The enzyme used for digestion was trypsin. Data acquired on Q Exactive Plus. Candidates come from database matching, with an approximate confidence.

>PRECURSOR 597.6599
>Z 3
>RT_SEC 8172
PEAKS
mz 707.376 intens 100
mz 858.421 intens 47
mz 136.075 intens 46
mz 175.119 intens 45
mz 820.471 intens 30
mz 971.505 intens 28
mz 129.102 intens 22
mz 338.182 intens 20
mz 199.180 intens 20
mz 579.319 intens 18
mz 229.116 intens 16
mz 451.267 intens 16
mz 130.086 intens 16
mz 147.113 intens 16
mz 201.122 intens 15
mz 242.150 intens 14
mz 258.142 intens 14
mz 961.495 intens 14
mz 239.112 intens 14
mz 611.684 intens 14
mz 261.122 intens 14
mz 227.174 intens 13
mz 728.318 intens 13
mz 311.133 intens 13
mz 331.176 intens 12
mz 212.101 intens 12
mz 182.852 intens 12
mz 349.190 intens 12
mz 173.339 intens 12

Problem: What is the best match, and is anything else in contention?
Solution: KTVEDLDGLIQQIYR (very high, 99%)

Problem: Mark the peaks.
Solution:
136.08 imm(Y)
175.12 y1
199.18 int LI-CO
201.12 int TV
227.17 int LI
242.15 int IQ
338.18 y2
451.27 y3
579.32 y4
820.47 y6
858.42 b8
971.51 b9

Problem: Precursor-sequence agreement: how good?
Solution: Calculated m/z: 597.6597; error: +0.3 ppm.

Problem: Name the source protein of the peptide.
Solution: A-kinase anchor protein 8-like (Akap8l, Q9R0L7), residues 449 to 463.

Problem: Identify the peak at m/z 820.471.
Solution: m/z 820.471, ion y6, the last 6 residues (IQQIYR), charge 1+.